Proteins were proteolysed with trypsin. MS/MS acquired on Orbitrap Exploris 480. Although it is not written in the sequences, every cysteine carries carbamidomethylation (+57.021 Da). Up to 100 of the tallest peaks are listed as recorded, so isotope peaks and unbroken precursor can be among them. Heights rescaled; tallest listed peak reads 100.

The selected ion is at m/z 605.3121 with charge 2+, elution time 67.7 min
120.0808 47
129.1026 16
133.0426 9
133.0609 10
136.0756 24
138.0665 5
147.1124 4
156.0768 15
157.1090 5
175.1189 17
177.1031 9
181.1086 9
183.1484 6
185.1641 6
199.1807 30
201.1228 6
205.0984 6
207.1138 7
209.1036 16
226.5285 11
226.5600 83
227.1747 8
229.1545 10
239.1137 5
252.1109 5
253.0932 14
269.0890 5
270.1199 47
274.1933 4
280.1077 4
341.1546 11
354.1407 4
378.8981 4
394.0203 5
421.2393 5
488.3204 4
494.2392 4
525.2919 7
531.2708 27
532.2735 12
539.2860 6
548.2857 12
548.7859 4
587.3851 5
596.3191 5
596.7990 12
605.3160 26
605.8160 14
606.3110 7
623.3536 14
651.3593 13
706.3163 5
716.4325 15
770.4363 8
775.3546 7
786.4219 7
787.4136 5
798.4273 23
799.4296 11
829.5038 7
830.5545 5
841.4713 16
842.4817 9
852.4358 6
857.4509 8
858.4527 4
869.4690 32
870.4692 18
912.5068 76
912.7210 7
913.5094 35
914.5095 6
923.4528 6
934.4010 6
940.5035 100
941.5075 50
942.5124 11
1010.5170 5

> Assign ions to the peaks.
120.0808 is F immonium; 133.0609 is y1; 252.1109 is y2-H2O; 253.0932 is y2-NH3; 270.1199 is y2; 341.1546 is y3; 539.2860 is b9^2+; 596.7990 is p-NH3^2+; 605.3160 is p^2+; 605.8160 is p^2+ isotope; 651.3593 is b5; 770.4363 is a6; 798.4273 is b6; 799.4296 is b6 isotope; 841.4713 is a7; 842.4817 is a7 isotope; 852.4358 is b7-NH3; 869.4690 is b7; 870.4692 is b7 isotope; 912.5068 is a8; 913.5094 is a8 isotope; 914.5095 is a8 2nd isotope; 940.5035 is b8; 941.5075 is b8 isotope; 942.5124 is b8 2nd isotope

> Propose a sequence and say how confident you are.
RLSFFFAAHN (secure)

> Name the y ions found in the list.
y1, y2 and y3.

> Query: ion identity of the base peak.
m/z 940.5035 corresponds to b8, i.e. the first 8 residues (RLSFFFAA), charge 1+.

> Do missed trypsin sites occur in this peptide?
1: after R1.

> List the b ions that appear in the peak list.
b5, b6, b7, b8 and b9.